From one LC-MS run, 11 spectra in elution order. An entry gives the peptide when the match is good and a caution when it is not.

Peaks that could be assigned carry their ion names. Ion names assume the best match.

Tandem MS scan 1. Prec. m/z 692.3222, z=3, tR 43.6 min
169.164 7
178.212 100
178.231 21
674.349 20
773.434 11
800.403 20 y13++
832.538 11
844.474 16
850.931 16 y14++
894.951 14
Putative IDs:
#1 DGDSTSTLEEHSEGK[+114.0429]QIK | 50%
#2 DGDSTSTLEEHSEGKQIK[+114.0429] | 10%
The doubt is over which residue is modified.

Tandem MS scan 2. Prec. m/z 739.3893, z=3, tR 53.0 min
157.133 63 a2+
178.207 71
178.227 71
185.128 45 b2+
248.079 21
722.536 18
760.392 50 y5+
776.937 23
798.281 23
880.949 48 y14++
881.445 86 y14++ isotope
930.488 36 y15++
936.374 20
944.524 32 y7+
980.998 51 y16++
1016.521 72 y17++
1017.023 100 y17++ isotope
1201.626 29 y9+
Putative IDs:
#1 AIATVSENTKQEAIDEVK[+114.0429]R | 90%

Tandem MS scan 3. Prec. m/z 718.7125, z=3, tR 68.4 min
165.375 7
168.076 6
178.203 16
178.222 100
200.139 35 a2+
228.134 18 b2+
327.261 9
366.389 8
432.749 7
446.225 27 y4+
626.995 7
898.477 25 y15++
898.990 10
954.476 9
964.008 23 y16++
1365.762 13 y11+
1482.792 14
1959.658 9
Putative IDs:
#1 NLMTSEIHNTVK[+114.0429]IIPDSK | 60%

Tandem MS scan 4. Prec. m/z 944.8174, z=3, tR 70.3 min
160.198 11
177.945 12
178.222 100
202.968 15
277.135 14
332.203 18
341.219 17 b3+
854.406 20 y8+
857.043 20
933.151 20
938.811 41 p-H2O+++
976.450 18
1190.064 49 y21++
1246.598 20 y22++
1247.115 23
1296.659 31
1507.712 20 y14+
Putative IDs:
#1 QIVLSK[+114.0429]VDQSLHTNTSLDAASEYAK | 60%

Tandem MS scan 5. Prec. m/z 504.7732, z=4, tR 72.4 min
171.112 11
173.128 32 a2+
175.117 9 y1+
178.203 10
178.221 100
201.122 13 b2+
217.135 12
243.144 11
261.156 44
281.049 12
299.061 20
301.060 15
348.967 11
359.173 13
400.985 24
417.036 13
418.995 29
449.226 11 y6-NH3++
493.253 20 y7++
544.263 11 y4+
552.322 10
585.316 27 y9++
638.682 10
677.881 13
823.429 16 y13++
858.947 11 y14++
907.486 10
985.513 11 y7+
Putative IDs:
#1 TVVAEYAIALAQK[+114.0429]HMTR | 90%

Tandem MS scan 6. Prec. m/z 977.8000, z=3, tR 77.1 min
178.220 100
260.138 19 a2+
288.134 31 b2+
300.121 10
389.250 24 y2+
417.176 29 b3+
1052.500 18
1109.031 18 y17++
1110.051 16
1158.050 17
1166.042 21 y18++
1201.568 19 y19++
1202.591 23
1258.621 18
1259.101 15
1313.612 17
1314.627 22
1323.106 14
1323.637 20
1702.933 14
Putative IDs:
#1 TWELANNMQEAQSIDEIYKYDK[+114.0429]K | 80%

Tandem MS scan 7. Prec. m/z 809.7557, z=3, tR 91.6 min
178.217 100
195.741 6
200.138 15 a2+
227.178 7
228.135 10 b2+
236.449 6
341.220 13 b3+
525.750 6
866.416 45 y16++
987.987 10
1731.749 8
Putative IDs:
#1 NLILK[+114.0429]PGGSLDGMDMLHNFLK | 60%

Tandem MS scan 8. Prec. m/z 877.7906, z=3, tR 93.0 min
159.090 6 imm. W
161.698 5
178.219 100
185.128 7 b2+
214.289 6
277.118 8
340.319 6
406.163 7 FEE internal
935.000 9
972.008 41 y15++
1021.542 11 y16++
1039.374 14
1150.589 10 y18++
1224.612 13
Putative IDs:
#1 ALFEEVPELLTEAEK[+114.0429]KEWVEK | 30%
#2 ALFEEVPELLTEAEKK[+114.0429]EWVEK | 30%
The doubt is over which residue is modified.

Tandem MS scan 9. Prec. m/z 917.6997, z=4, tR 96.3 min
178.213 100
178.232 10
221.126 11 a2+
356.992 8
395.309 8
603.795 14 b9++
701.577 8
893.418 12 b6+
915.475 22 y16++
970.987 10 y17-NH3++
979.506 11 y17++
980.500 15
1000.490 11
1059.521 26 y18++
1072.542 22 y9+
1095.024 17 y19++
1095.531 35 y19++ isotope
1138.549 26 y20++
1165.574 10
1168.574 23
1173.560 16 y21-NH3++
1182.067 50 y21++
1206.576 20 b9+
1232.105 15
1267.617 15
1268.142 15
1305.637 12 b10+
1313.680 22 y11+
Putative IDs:
#1 TFEK[+114.0429]C[+57.0215]IIEAVSSAC[+57.0215]QSQTSILQGFSYSDLRK | 90%

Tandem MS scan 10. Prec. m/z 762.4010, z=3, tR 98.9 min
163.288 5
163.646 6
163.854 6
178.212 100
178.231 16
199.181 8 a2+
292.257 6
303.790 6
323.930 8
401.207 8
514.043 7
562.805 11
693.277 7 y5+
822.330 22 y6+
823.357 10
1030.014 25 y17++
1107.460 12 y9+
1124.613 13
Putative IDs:
#1 LIPPLK[+114.0429]ALFAGDIEEMEER | 60%

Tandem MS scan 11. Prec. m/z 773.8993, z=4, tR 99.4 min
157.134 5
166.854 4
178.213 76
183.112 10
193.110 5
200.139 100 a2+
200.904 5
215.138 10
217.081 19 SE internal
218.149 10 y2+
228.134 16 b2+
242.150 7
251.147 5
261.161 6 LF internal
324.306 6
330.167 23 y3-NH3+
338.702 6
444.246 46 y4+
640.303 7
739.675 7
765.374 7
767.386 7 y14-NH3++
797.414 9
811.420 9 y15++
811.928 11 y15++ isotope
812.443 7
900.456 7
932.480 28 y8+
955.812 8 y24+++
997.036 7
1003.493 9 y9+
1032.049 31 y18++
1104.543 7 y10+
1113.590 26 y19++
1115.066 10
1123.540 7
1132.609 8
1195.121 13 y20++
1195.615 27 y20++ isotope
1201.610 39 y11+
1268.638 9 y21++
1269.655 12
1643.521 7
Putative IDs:
#1 NISELFYYAQK[+114.0429]AVLHPTAPLYDPEAK | 90%

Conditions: Sampled organism(s): Homo sapiens. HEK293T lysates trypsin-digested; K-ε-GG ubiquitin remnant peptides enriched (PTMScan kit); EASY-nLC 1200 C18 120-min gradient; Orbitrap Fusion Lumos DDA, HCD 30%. Sample conditions: strain: HEK293T; material: cells; genotype: mysterin RZ finger mutant (H4509A) overexpression; extract: K-ε-GG ubiquitin remnant peptide enrichment. Protease for the digest: trypsin. The measurements used Orbitrap Fusion Lumos as the mass spectrometer and HCD for fragmentation.